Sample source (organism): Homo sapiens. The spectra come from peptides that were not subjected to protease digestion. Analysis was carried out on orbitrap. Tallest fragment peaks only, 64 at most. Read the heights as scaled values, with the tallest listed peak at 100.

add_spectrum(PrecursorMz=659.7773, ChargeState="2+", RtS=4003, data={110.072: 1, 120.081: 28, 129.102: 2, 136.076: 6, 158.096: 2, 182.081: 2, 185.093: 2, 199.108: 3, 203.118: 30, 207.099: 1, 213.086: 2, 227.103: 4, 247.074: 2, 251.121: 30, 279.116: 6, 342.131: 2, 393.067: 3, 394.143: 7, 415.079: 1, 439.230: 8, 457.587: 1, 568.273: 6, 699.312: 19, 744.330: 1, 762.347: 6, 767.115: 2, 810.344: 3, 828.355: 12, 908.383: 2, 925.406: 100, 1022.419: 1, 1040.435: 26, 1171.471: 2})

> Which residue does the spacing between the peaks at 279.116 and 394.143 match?
The residue mass of aspartate (D) is 115.027, which matches the gap of 115.027.

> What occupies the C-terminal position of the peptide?
Y (tyrosine).

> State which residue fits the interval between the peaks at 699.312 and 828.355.
The difference is 129.043, which corresponds to glutamate (E), residue mass 129.043.

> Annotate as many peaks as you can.
y1 +Y (182.081), y3 +TR (439.230), y4 +E (568.273), y5 +M (699.312), y6 +E (828.355), y7 +P (925.406), y8 +D (1040.435), y9 +M (1171.471), b2 +FM (279.116), b3 +D (394.143), y6-H2O (810.344), y7-NH3 (908.383), y8-H2O (1022.419), a2 (251.121), internal-DP-CO (185.093), internal-PE-CO (199.108), internal-DP (213.086), internal-PE (227.103), internal-MD (247.074), internal-DPE (342.131), internal-PEMETR (744.330), F immonium (120.081), Y immonium (136.076)

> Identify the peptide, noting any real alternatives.
FMDPEMETRY (near certain, 99%)

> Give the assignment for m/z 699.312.
Ion: y5. m/z: 699.312. Corresponds to the last 5 residues (METRY), charge 1+.

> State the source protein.
Adenylate cyclase type 3 (ADCY3, O60266), residues 615 to 624.